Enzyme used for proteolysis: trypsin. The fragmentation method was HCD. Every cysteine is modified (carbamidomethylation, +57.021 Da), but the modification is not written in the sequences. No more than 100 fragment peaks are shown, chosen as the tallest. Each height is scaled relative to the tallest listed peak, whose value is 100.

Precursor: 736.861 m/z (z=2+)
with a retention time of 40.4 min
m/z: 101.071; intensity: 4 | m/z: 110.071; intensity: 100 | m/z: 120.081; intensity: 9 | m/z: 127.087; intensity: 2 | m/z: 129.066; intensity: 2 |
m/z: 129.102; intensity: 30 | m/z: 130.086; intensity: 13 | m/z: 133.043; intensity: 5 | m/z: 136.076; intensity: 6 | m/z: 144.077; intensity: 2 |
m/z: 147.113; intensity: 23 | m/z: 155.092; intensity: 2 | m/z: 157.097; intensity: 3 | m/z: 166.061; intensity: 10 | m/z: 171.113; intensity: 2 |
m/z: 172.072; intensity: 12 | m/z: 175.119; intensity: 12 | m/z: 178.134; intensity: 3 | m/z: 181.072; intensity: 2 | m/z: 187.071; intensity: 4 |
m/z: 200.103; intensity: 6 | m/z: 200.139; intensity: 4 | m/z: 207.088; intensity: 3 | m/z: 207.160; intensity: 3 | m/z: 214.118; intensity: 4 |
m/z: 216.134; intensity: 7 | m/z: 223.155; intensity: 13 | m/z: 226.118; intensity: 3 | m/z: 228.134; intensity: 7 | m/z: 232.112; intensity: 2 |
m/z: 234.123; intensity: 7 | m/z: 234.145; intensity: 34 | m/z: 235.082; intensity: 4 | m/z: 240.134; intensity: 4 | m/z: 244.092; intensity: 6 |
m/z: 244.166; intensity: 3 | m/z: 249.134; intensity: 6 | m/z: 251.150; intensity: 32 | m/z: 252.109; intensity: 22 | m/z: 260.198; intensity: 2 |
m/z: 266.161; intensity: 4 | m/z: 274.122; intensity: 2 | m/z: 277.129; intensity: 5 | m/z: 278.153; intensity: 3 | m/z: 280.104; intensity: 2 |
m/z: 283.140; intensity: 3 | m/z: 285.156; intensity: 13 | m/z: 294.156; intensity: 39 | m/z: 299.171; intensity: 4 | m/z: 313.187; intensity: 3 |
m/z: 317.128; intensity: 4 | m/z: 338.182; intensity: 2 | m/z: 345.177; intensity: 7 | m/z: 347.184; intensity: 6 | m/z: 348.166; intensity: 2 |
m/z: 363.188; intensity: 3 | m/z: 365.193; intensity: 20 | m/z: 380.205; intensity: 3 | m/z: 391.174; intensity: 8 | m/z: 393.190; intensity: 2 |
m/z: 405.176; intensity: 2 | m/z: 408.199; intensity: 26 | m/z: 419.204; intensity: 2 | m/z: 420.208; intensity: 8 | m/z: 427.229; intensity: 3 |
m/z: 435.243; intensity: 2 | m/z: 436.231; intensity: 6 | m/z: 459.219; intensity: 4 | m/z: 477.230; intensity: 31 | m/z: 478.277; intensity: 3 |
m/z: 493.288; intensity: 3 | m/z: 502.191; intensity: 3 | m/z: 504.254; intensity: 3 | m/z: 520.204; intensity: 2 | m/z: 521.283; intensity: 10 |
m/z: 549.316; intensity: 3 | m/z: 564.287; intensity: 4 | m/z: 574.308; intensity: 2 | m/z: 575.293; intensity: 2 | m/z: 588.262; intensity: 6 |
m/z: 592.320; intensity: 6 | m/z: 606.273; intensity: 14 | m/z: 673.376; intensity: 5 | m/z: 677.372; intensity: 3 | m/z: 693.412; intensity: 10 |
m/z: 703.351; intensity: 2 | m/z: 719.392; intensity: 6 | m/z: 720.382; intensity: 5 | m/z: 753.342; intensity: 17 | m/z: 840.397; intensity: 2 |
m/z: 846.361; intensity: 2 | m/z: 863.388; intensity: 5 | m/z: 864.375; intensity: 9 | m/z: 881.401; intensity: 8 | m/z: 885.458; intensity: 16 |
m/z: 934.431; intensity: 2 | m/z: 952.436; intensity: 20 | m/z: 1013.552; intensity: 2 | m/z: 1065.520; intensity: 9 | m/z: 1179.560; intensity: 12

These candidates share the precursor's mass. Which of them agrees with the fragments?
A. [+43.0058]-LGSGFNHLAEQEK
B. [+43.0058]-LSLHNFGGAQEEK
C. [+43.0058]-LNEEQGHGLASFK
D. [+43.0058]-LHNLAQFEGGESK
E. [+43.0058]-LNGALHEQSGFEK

D: [+43.0058]-LHNLAQFEGGESK.

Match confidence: 0.99
Fragment ions:
- 147.113: y1
- 234.145: y2
- 363.188: y3
- 420.208: y4
- 477.230: y5
- 606.273: y6
- 753.342: y7
- 881.401: y8
- 952.436: y9
- 1065.520: y10
- 1179.560: y11
- 157.097: b1
- 294.156: b2
- 408.199: b3
- 521.283: b4
- 592.320: b5
- 720.382: b6
- 130.086: y1-NH3
- 216.134: y2-H2O
- 345.177: y3-H2O
- 459.219: y5-H2O
- 588.262: y6-H2O
- 863.388: y8-H2O
- 864.375: y8-NH3
- 934.431: y9-H2O
- 391.174: b3-NH3
- 504.254: b4-NH3
- 574.308: b5-H2O
- 575.293: b5-NH3
- 703.351: b6-NH3
- 129.102: a1
- 266.161: a2
- 380.205: a3
- 493.288: a4
- 187.071: internal EG
- 200.103: internal AQ
- 200.139: internal NL-CO
- 228.134: internal NL
- 244.092: internal EGG
- 252.109: internal HN
- 299.171: internal NLA
- 313.187: internal LAQ
- 365.193: internal HNL
- 405.176: internal QFE
- 427.229: internal NLAQ
- 436.231: internal HNLA
- 101.071: imm(Q)
- 110.071: imm(H)
- 120.081: imm(F)